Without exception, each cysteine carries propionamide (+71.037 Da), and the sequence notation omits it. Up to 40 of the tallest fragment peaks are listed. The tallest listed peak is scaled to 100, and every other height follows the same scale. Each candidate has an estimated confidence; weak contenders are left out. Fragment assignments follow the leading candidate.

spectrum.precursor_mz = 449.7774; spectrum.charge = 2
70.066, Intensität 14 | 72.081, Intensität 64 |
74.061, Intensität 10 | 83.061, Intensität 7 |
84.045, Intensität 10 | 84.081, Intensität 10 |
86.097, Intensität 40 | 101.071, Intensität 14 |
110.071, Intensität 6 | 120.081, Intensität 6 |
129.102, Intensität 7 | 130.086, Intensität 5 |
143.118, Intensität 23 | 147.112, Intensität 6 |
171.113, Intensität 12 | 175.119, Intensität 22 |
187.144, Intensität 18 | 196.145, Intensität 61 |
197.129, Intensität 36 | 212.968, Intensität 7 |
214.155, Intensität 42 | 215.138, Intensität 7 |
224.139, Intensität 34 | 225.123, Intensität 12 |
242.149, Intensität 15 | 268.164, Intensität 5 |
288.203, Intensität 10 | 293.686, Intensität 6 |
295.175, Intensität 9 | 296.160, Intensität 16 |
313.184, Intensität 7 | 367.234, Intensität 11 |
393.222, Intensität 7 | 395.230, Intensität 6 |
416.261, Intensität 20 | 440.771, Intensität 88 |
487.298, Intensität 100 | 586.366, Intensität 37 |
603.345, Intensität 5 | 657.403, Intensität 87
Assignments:
y1: 175.119
y2: 288.203
y3: 416.261
y4: 487.298
y5: 586.366
y5 2+: 293.686
y6: 657.403
b2: 242.149
b3: 313.184
b2-H2O: 224.139
b2-NH3: 225.123
b3-H2O: 295.175
b3-NH3: 296.160
b4-NH3: 395.230
a1: 101.071
a2: 214.155
precursor-H2O 2+: 440.771
internal-AV-CO: 143.118
internal-AV: 171.113
Imm-V: 72.081
Imm-Q-NH3: 84.045
Imm-L/I: 86.097
Suggested sequence: QLAVAQLR
Conf.: 99%
Elemental formula: C39H71N13O11 | Calculated monoisotopic mass: 897.5396 Da | Mass error: +0.7 ppm | Cleavages seen: 6 of 7 | Organism: Bos taurus | Precursor neutral mass: 897.540 Da

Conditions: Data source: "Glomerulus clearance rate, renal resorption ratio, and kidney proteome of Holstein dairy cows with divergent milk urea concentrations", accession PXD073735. Organism(s): Bos taurus. Sample conditions: strain: German Holstein; material: kidney cortex and medulla; medium: total mixed ration, 15% crude protein. The proteins were cleaved with trypsin. Instrument = Q Exactive HF.